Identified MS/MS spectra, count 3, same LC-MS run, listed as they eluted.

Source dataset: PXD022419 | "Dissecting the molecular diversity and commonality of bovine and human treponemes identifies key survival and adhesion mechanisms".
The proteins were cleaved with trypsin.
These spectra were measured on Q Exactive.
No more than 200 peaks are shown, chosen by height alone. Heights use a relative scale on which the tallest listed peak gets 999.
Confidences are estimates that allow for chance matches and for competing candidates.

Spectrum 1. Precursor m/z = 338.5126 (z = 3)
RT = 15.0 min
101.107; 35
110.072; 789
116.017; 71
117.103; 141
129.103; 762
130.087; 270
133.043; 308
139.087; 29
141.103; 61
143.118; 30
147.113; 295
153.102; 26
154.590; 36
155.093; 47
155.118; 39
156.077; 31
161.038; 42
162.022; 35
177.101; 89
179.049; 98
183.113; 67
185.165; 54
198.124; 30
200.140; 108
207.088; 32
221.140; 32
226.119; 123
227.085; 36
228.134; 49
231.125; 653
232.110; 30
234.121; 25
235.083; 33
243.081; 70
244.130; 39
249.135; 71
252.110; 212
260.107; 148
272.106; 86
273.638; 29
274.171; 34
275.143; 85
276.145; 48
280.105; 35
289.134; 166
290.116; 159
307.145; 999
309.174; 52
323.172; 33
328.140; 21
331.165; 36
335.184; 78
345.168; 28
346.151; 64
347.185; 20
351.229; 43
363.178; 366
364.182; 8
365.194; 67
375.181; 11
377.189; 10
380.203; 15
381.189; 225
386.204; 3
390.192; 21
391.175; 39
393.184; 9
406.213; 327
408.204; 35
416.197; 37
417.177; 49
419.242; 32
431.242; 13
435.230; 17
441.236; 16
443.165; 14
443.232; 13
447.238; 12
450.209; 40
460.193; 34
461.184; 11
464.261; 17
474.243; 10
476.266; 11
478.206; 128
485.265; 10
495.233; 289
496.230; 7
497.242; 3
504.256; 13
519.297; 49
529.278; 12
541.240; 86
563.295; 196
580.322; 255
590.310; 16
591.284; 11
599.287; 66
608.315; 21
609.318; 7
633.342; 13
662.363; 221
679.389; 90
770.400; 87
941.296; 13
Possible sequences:
1) DKHNLVC[Carbamidomethyl]K, probability 99%
Precursor error: +3.5 ppm
Explained intensity: 63%
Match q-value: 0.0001
From protein: Sodium/glutamate symporter (HMPREF9195_01427, A0AA87NRC1)
Residues the ladder does not order: D1-K2
Peaks accounted for: 147.113 is y1; 307.145 is y2; 406.213 is y3; 519.297 is y4; 633.342 is y5; 770.400 is y6; 244.130 is b2; 381.189 is b3; 495.233 is b4; 608.315 is b5; 129.103 is y1-H2O; 130.087 is y1-NH3; 289.134 is y2-H2O; 290.116 is y2-NH3; 377.189 is y6-NH3++; 441.236 is y7-NH3++; 226.119 is b2-H2O; 363.178 is b3-H2O; 478.206 is b4-NH3; 590.310 is b5-H2O; 591.284 is b5-NH3; 580.322 is a5; 200.140 is int. NL-CO; 228.134 is int. NL; 232.110 is int. VC[Carbamidomethyl]-CO; 252.110 is int. HN; 260.107 is int. VC[Carbamidomethyl]; 365.194 is int. HNL; 380.203 is int. KHN; 464.261 is int. HNLV; 101.107 is immonium K; 110.072 is immonium H; 133.043 is immonium C(cam); 364.182 is b3-H2O isotope; 609.318 is b5 isotope

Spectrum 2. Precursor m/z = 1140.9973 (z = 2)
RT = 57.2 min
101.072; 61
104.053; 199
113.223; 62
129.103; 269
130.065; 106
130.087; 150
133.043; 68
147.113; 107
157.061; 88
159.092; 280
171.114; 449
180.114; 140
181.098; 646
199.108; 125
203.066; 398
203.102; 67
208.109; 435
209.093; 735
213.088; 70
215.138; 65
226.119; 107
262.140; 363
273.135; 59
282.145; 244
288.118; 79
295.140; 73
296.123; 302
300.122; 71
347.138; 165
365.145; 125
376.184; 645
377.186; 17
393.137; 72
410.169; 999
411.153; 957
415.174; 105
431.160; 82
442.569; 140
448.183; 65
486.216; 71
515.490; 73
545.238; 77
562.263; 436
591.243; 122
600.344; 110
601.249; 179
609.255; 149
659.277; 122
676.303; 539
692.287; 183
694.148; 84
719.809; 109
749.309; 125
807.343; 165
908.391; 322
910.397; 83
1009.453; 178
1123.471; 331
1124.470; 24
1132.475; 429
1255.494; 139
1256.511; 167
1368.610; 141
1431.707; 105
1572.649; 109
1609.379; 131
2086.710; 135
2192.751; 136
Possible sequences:
1) QPSDPTTGEIDMTTMNWNDK, probability 99%
Precursor error: +5.5 ppm
Explained intensity: 79%
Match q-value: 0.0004
From protein: Glucose/galactose-binding lipoprotein (HMPREF9195_01199, A0AA87NS62)
Residues the ladder does not order: Q1-P2, S3-G8, D11-M12
Peaks accounted for: 147.113 is y1; 262.140 is y2; 376.184 is y3; 562.263 is y4; 676.303 is y5; 807.343 is y6; 908.391 is y7; 1009.453 is y8; 1255.494 is y10; 1368.610 is y11; 749.309 is y12++; 226.119 is b2; 129.103 is y1-H2O; 130.087 is y1-NH3; 545.238 is y4-NH3; 659.277 is y5-NH3; 208.109 is b2-H2O; 209.093 is b2-NH3; 295.140 is b3-H2O; 296.123 is b3-NH3; 410.169 is b4-H2O; 411.153 is b4-NH3; 609.255 is b6-NH3; 1123.471 is b11-H2O; 101.072 is a1; 1132.475 is p-NH3++; 171.114 is int. PT-CO; 181.098 is int. PT-H2O; 199.108 is int. PT; 203.066 is int. SD; 203.102 is int. TT; 213.088 is int. DP; 288.118 is int. TGE; 300.122 is int. PSD; 347.138 is int. TMN; 415.174 is int. NWN; 448.183 is int. TTMN; 486.216 is int. PTTGE; 104.053 is immonium M; 159.092 is immonium W; 377.186 is y3 isotope; 1124.470 is b11-H2O isotope

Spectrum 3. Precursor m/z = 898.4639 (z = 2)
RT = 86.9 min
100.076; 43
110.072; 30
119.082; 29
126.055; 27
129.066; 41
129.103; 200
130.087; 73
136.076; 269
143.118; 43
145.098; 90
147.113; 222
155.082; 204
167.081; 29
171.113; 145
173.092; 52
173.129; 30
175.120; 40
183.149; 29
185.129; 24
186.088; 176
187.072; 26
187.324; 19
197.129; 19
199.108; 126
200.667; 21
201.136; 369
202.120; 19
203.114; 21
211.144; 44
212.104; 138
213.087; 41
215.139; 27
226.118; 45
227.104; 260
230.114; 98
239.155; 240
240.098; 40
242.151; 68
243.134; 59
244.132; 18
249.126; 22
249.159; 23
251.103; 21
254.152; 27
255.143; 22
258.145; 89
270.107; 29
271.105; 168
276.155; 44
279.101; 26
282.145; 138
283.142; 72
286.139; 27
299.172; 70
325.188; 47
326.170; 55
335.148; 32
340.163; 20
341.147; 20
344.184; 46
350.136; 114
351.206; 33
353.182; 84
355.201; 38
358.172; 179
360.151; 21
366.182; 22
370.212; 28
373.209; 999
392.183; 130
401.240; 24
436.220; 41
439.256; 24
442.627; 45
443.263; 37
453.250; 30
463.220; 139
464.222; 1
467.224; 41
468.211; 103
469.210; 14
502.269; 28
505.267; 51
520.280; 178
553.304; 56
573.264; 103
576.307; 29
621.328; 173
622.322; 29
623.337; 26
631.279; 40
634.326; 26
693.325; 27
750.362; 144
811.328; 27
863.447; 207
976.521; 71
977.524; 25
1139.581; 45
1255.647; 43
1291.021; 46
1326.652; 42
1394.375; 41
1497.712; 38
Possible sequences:
1) ATQGLADYIIETFPEK, probability 98%
Precursor error: +5.2 ppm
Explained intensity: 65%
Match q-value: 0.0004
From protein: Phosphoglucomutase (HMPREF9195_01812, A0AA87NTH3)
Residues the ladder does not order: A1-T2, Q3-G4, L5-D7
Peaks accounted for: 147.113 is y1; 276.155 is y2; 373.209 is y3; 520.280 is y4; 621.328 is y5; 750.362 is y6; 863.447 is y7; 976.521 is y8; 1139.581 is y9; 173.092 is b2; 358.172 is b4; 129.103 is y1-H2O; 130.087 is y1-NH3; 258.145 is y2-H2O; 355.201 is y3-H2O; 502.269 is y4-H2O; 155.082 is b2-H2O; 283.142 is b3-H2O; 340.163 is b4-H2O; 341.147 is b4-NH3; 453.250 is b5-H2O; 145.098 is a2; 143.118 is int. GL-CO; 171.113 is int. GL; 185.129 is int. LA; 186.088 is int. QG; 187.072 is int. AD; 199.108 is int. PE-CO; 202.120 is int. TQ-CO; 212.104 is int. TQ-H2O; 215.139 is int. IE-CO; 227.104 is int. PE; 230.114 is int. TQ; 242.151 is int. GLA; 243.134 is int. IE; 249.126 is int. TF; 299.172 is int. QGL; 326.170 is int. IET-H2O; 344.184 is int. IET; 350.136 is int. ADY; 392.183 is int. DYI; 463.220 is int. LADY; 505.267 is int. DYII; 136.076 is immonium Y; 464.222 is int. LADY isotope; 977.524 is y8 isotope